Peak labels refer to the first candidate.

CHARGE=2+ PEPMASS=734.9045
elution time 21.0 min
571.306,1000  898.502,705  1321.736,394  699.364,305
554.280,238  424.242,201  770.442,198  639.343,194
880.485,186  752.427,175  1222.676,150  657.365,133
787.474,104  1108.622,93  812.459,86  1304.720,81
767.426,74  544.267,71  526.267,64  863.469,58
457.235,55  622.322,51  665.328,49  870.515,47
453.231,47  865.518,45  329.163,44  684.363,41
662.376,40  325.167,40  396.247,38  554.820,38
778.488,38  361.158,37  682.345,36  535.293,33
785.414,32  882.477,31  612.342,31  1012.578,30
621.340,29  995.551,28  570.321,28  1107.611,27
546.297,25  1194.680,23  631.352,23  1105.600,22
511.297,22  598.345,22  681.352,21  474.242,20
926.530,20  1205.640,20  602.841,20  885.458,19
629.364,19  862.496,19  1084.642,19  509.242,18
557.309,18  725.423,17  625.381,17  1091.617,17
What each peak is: 571.306 -> y5 | 699.364 -> y6 | 812.459 -> y7 | 1012.578 -> y9 | 457.235 -> b4 | 544.267 -> b5 | 657.365 -> b6 | 770.442 -> b7 | 898.502 -> b8 | 995.551 -> b9 | 1108.622 -> b10 | 1222.676 -> b11 | 1321.736 -> b12 | 554.280 -> y5-NH3 | 681.352 -> y6-H2O | 682.345 -> y6-NH3 | 526.267 -> b5-H2O | 639.343 -> b6-H2O | 752.427 -> b7-H2O | 880.485 -> b8-H2O | 1091.617 -> b10-NH3 | 1205.640 -> b11-NH3 | 1304.720 -> b12-NH3 | 629.364 -> a6 | 1194.680 -> a11
Peptide call: TINQSLLQPLNVE - 0.99
Modifications: none
Calculated mass: 1467.7933 Da
Mass error: +0.8 ppm
Intensity explained: 74%
Cleavages seen: 9 of 12
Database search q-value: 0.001
Species: Homo sapiens
Observed mass: 1467.794 Da
Peptide ends: one end was not made by the enzyme

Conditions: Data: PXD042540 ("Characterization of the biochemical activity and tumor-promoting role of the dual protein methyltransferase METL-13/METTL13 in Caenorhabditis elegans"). Taxon: Caenorhabditis elegans. Digestion of the proteins employed Glu-C.